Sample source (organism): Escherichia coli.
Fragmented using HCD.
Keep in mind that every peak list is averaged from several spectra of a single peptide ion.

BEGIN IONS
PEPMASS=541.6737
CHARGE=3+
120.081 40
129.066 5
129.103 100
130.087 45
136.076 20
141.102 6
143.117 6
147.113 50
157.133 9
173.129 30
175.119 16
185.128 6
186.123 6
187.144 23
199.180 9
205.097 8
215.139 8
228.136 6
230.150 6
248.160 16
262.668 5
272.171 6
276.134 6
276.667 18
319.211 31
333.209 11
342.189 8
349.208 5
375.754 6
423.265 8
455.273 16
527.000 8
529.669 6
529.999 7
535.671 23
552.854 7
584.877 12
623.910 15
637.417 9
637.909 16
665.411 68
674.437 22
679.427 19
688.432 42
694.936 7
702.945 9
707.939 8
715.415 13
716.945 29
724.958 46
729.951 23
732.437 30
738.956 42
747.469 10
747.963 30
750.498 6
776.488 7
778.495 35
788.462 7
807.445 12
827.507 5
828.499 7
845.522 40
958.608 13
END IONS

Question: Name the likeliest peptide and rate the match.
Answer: {"AGGRIPLIIGRGLTTK": "99%"}

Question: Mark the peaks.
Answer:
129.07: b2
129.10: y1-H2O
130.09: y1-NH3
147.11: y1
187.14: internal LT-CO
215.14: internal LT
230.15: y2-H2O
248.16: y2
276.67: b6 2+
333.21: b7 2+
342.19: b4
349.21: y3
423.27: y8 2+
455.27: b5
535.67: precursor-H2O 3+
552.85: b11 2+
584.88: y11 2+
637.42: a7
637.91: b13 2+
665.41: b7
679.43: b14-H2O 2+
688.43: b14 2+
715.42: y7-NH3
729.95: b15-H2O 2+
732.44: y7
738.96: b15 2+
750.50: a8
776.49: y15 2+
778.50: b8
827.51: y8-H2O
828.50: y8-NH3
845.52: y8
958.61: y9

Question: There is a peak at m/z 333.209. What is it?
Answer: It is b7 2+ at m/z 333.209: the first 7 residues (AGGRIPL), charge 2+.